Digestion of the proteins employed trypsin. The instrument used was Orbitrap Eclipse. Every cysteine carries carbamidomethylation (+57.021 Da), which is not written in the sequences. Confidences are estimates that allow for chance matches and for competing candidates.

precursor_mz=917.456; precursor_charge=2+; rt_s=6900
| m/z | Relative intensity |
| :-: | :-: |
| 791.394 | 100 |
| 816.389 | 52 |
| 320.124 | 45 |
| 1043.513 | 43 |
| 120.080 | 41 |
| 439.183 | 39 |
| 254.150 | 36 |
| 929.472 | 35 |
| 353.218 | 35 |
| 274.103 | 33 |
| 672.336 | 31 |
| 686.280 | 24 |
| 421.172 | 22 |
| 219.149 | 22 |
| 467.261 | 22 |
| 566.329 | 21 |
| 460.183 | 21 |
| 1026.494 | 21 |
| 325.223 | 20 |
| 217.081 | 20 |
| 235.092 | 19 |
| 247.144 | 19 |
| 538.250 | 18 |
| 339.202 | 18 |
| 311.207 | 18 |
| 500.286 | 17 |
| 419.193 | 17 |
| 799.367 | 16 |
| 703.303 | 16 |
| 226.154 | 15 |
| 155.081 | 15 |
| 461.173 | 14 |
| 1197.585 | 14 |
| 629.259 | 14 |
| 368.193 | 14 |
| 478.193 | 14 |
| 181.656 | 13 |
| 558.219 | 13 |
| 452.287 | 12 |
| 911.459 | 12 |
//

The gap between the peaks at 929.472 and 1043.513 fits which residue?
Observed 114.041, residue mass 114.043, matched to asparagine (N).

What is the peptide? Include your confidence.
1. QSFDPAGILNPGVVFGDT, very strong, 99%

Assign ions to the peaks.
ion	m/z
y8	791.394
b8	816.389
int(FGD)	320.124
b10	1043.513
immonium F	120.080
y4	439.183
int(PGV)	254.150
b9	929.472
int(PGVV)	353.218
y3-H2O	274.103
b7-NH3	686.280
y4-H2O	421.172
int(VF-CO)	219.149
int(PAGILN)	566.329
b4-H2O	460.183
b10-NH3	1026.494
y2-H2O	217.081
y2	235.092
int(VF)	247.144
y5	538.250
int(PAGI)	339.202
int(PGVVF)	500.286
int(VFGD)	419.193
b8-NH3	799.367
b7	703.303
int(PG)	155.081
b12	1197.585
b6-NH3	629.259
int(NPGV)	368.193
b4	478.193
b5-NH3	558.219
int(PAGIL)	452.287
b9-H2O	911.459

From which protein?
Uncharacterized FAD-linked oxidoreductase Rv2280 (Rv2280, P9WIT1), residues 442 to 459.

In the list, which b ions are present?
b4, b7, b8, b9, b10 and b12.